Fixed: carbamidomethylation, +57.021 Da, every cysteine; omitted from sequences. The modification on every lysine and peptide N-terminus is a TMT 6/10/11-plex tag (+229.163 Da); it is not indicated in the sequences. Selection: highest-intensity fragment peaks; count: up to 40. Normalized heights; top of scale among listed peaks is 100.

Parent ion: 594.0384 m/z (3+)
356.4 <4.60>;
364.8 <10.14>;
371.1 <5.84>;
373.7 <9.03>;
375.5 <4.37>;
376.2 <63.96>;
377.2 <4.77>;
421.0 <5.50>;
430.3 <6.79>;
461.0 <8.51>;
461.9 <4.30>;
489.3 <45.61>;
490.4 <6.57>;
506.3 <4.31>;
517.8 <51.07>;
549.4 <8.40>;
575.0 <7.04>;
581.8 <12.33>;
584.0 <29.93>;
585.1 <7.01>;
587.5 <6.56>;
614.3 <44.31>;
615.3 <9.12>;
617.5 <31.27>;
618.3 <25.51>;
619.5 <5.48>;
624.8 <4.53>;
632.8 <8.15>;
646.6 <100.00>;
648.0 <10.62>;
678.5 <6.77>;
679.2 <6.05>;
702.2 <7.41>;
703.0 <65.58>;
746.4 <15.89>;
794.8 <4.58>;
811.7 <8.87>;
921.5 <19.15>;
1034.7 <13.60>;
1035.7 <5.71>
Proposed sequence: EAIAPPLLQELK
Probability correct: 0.99
Other contenders: none found
Modified residues: only the fixed ones
Molecular formula: C77[13C]8H144N16[15N]2O22
Mass error: +1.2 ppm
Explained intensity: 71%
Bonds covered: 6 of 11
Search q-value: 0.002
Organism: Homo sapiens
Residues the ladder does not order: E1-A4, P5-L7
Fragment assignments: 373.7 (y4²⁺); 376.2 (y1); 377.2 (y1 M+1); 489.3 (y2); 490.4 (y2 M+1); 517.8 (b8²⁺); 581.8 (b9²⁺); 584.0 (y8²⁺); 614.3 (b4); 615.3 (b4 M+1); 646.6 (b10²⁺); 703.0 (b11²⁺); 746.4 (y4); 921.5 (b7); 1034.7 (b8); 1035.7 (b8 M+1)

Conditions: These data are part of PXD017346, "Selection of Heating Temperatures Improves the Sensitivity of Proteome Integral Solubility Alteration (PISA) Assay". The sample under study is from Homo sapiens. Conditions of this sample: material: cell line lysate. Proteins were proteolysed with trypsin. Fragmentation was carried out by CID, with Orbitrap Fusion as the instrument. Fragment masses are of low resolution, good to about 0.5 m/z.